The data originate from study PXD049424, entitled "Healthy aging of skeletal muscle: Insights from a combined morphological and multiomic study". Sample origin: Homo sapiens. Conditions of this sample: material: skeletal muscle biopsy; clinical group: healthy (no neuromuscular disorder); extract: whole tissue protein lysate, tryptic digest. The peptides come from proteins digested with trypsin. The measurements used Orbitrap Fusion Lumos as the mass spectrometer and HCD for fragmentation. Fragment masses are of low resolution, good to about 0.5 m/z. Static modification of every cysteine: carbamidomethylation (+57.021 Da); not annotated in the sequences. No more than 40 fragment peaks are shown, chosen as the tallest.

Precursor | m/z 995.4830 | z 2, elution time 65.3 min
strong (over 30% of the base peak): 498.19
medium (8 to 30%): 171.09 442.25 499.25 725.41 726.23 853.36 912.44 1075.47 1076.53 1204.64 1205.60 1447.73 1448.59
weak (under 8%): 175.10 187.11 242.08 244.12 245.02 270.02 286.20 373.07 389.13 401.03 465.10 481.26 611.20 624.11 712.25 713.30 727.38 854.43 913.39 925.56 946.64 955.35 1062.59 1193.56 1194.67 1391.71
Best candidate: AVDEQGWEYSITIPPER [almost certain, 99%]
Mods: none | Elemental formula: C89H132N22O30 | Theoretical neutral mass: 1988.9480 Da | Precursor mass error: +1.7 ppm | Intensity explained: 59% | Cleavages seen: 11 of 16 | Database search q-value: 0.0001 | Source protein: Dysferlin (DYSF, O75923) | Precursor neutral mass: 1988.951 Da
Explained peaks: 171.09 [b2+], 175.10 [y1+], 401.03 [y3+], 481.26 [y4-NH3+], 498.19 [y4+], 499.25 [y4+ iso1], 611.20 [y5+], 712.25 [y6+], 853.36 [y14++], 912.44 [y8+], 913.39 [y8+ iso1], 1075.47 [y9+], 1204.64 [y10+], 1205.60 [y10+ iso1], 1447.73 [y12+], 1448.59 [y12+ iso1]